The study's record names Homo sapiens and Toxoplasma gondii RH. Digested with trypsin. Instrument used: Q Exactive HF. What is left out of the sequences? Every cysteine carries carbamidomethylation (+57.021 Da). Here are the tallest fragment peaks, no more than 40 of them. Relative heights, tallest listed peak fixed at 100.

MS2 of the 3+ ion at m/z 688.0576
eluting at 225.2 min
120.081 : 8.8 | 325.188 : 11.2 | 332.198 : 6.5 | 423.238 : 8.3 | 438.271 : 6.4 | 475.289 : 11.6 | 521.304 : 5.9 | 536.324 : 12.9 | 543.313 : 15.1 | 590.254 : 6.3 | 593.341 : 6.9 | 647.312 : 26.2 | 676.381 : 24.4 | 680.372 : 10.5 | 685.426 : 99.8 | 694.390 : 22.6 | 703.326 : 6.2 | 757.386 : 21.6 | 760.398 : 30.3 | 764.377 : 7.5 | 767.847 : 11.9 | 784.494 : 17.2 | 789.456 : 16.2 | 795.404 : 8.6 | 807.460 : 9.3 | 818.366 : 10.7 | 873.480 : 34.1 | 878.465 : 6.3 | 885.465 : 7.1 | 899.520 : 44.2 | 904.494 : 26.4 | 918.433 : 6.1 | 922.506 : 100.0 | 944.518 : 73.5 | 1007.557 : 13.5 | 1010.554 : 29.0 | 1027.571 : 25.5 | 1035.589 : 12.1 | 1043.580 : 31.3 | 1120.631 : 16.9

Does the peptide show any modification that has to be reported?
The answer is no.

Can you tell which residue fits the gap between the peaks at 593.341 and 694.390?
Gap 101.049: threonine (T), residue mass 101.048.

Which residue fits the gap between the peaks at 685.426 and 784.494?
The gap is 99.068, which matches valine (V), residue mass 99.068.

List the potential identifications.
IHTALGTLDIQDVPINLTK
Estimated confidence: firm, 99%

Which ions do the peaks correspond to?
int(PIN) = 325.188, b4 = 423.238, int(PINL) = 438.271, y4 = 475.289, b5 = 536.324, b6 = 593.341, b7-H2O = 676.381, b13-H2O²⁺ = 680.372, y6 = 685.426, b7 = 694.390, y7 = 784.494, b8-H2O = 789.456, y8 = 899.520, b9-H2O = 904.494, b9 = 922.506, y9-NH3 = 1010.554, y9 = 1027.571, b10 = 1035.589

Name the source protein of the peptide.
Transmembrane protein (BN1205_088430, A0A0F7V1K4, Toxoplasma gondii), residues 3288 to 3306 (shared; other genes: 1).